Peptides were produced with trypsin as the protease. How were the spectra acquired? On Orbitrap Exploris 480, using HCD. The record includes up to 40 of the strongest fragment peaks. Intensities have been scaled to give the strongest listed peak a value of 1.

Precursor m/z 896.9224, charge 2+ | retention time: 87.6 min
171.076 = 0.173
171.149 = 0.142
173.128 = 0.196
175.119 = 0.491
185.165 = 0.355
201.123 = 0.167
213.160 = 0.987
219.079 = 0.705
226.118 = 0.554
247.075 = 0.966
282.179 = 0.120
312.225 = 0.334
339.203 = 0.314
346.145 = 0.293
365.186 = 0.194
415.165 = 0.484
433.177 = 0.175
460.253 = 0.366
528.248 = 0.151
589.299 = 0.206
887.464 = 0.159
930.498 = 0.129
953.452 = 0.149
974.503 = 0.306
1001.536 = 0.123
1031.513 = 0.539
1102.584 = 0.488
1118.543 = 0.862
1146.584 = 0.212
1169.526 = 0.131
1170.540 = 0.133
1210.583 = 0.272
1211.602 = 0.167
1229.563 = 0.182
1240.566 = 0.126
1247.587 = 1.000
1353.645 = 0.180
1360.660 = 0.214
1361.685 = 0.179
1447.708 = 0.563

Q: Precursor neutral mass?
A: By the relation M = (m/z − 1.00728) × 2, M is 1791.830 Da.

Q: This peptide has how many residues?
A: It has 17 residues.

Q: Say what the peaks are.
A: 173.128 is internal SI-CO | 175.119 is y1+ | 201.123 is internal SI | 219.079 is a2+ | 247.075 is b2+ | 346.145 is b3+ | 415.165 is b4-H2O+ | 433.177 is b4+ | 460.253 is y4+ | 528.248 is b5-H2O+ | 589.299 is y5+ | 887.464 is y8+ | 974.503 is y9+ | 1031.513 is y10+ | 1118.543 is y11+ | 1229.563 is y12-H2O+ | 1247.587 is y12+ | 1360.660 is y13+ | 1447.708 is y14+

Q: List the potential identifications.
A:
- DMVSIESGSANIEGLDR | almost certain

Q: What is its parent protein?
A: Glutamate carboxypeptidase, metallopeptidase (Rmet_4870, Q1LDP4), residues 47 to 63.

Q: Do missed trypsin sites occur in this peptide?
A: None present.

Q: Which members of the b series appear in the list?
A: b2, b3 and b4.

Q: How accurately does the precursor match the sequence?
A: The error is -0.4 ppm relative to the theoretical m/z of 896.9227.